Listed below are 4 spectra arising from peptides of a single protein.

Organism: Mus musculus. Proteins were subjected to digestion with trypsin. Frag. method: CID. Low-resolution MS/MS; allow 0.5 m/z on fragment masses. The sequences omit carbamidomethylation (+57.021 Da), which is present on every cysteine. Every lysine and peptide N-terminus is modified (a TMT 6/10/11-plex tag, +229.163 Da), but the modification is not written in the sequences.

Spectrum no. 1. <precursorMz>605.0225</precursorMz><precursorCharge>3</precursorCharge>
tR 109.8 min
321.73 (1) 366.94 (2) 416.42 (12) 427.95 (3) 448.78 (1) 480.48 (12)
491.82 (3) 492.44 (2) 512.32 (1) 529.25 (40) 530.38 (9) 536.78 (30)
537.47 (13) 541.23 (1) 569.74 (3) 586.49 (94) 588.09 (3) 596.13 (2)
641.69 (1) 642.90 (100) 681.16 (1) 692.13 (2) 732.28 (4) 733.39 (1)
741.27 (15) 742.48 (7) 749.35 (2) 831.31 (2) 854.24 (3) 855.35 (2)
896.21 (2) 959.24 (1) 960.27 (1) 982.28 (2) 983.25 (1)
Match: NFQIVQLVIPQER - 0.99
Fragment annotation: {"416.42": "b5(2+)", "427.95": "y7(2+)", "480.48": "b6(2+)", "491.82": "y8(2+)", "529.25": "y4", "530.38": "y4 M+1", "536.78": "b7(2+)", "586.49": "b8(2+)", "642.90": "b9(2+)", "732.28": "b4", "733.39": "b4 M+1", "741.27": "y6", "854.24": "y7", "982.28": "y8", "983.25": "y8 M+1"}

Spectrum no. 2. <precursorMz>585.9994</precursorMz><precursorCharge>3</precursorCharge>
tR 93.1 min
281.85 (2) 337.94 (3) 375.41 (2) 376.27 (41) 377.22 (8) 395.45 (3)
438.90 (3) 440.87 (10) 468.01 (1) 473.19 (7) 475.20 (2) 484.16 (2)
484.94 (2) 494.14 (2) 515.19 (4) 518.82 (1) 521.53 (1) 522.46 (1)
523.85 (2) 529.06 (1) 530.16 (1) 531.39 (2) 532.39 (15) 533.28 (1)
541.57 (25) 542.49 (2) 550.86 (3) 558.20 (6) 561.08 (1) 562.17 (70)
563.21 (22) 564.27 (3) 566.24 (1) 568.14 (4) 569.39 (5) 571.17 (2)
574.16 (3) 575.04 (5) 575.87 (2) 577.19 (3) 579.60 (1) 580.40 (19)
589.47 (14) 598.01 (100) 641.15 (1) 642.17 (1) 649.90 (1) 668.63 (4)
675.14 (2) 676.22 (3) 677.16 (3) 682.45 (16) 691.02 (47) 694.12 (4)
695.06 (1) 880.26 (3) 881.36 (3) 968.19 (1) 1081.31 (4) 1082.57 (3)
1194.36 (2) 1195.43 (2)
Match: TYSLWSNLWK - 0.99
Fragment annotation: {"376.27": "y1", "377.22": "y1 M+1", "438.90": "y5(2+)", "440.87": "b5(2+)", "484.16": "b6(2+)", "541.57": "b7(2+)", "562.17": "y2", "563.21": "y2 M+1", "598.01": "b8(2+)", "675.14": "y3", "676.22": "b4-H2O", "691.02": "b9(2+)", "694.12": "b4", "695.06": "b4 M+1", "880.26": "b5", "1081.31": "b7", "1194.36": "b8", "1195.43": "b8 M+1"}

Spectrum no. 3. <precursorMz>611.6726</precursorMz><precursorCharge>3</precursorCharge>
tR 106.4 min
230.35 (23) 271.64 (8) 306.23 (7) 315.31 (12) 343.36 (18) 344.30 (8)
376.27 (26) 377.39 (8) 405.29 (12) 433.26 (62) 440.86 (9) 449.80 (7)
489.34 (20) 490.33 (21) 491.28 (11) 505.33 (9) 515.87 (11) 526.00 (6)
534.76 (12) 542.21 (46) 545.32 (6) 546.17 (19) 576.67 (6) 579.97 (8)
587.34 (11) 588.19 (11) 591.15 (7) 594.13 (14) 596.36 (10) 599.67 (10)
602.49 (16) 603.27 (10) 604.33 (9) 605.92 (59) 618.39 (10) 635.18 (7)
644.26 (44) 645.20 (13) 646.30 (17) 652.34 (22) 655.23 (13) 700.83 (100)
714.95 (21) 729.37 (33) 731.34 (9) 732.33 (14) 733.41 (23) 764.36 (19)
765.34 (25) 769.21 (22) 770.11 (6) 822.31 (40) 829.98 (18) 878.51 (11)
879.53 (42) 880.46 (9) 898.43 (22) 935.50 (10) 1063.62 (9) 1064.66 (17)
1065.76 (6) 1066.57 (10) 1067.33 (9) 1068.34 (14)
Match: FQFIGIENIHVMR - 0.99
Fragment annotation: {"271.64": "y4(2+)", "306.23": "y2", "405.29": "y3", "449.80": "y7(2+)", "505.33": "b2", "534.76": "y9(2+)", "542.21": "y4", "591.15": "y10(2+)", "605.92": "parent-H2O(3+)", "635.18": "b3-NH3", "646.30": "b9(2+)", "652.34": "b3", "655.23": "y5", "714.95": "b10(2+)", "729.37": "y12(2+)", "764.36": "b11(2+)", "765.34": "b4", "822.31": "b5", "829.98": "b12(2+)", "898.43": "y7", "935.50": "b6", "1064.66": "b7", "1065.76": "b7 M+1"}

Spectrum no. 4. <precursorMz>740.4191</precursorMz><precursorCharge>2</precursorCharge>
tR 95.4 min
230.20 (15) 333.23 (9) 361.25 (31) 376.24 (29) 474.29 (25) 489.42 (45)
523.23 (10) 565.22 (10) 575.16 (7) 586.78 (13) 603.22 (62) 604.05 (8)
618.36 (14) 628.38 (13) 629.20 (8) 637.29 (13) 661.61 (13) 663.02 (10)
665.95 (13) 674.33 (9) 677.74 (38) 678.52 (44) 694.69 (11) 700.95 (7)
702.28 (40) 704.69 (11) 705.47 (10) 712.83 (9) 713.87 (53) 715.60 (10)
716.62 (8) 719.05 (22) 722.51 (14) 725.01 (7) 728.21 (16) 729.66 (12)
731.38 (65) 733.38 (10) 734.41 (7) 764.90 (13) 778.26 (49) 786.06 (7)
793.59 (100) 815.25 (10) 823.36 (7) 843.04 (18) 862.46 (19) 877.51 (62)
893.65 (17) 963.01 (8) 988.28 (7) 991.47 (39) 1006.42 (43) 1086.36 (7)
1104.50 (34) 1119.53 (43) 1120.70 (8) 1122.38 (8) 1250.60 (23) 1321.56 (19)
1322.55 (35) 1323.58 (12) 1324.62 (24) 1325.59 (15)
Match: MLEVCELK - 0.99
Fragment annotation: {"333.23": "a1", "361.25": "b1", "376.24": "y1", "474.29": "b2", "489.42": "y2", "575.16": "a3", "603.22": "b3", "604.05": "b3 M+1", "618.36": "y3", "674.33": "a4", "702.28": "b4", "731.38": "parent-H2O(2+)", "778.26": "y4", "862.46": "b5", "877.51": "y5", "991.47": "b6", "1006.42": "y6", "1086.36": "b7-H2O", "1104.50": "b7", "1119.53": "y7", "1120.70": "y7 M+1"}

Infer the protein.
Phosphatidylinositol-3-phosphate phosphatase MTMR7 (Mtmr7, Q9Z2C9).

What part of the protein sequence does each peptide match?
NFQIVQLVIPQER (76-88), FQFIGIENIHVMR (268-280), MLEVCELK (286-293), TYSLWSNLWK (456-465).

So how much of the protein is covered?
7%, that is 44 of 660 residues.